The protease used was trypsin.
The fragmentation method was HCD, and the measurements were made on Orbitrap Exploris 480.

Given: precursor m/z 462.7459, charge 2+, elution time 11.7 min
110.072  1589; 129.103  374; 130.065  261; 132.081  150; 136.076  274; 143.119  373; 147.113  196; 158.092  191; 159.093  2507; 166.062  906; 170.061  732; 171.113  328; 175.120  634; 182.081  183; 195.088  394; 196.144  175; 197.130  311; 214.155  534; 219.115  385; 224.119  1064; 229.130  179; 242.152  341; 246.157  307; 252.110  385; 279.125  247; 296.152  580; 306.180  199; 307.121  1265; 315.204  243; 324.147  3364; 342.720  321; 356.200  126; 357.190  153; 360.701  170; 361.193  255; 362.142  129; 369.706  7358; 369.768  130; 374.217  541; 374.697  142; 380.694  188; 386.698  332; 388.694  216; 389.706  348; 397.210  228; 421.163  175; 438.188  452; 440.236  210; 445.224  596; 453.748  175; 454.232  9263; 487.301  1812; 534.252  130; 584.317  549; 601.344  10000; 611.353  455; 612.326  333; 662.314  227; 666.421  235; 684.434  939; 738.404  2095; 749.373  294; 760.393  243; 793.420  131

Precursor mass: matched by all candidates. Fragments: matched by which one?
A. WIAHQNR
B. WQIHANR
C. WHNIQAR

WHNIQAR, choice C.

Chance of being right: 99%
Fragment annotation: 110.072 [H immonium]; 158.092 [y1-NH3+]; 159.093 [W immonium]; 175.120 [y1+]; 214.155 [int IQ-CO]; 229.130 [y2-NH3+]; 242.152 [int IQ]; 246.157 [y2+]; 252.110 [int HN]; 296.152 [a2+]; 324.147 [b2+]; 357.190 [y3-NH3+]; 361.193 [y6-NH3++]; 369.706 [y6++]; 374.217 [y3+]; 421.163 [b3-NH3+]; 438.188 [b3+]; 454.232 [precursor-NH3++]; 487.301 [y4+]; 534.252 [b4-NH3+]; 584.317 [y5-NH3+]; 601.344 [y5+]; 662.314 [b5-NH3+]; 738.404 [y6+]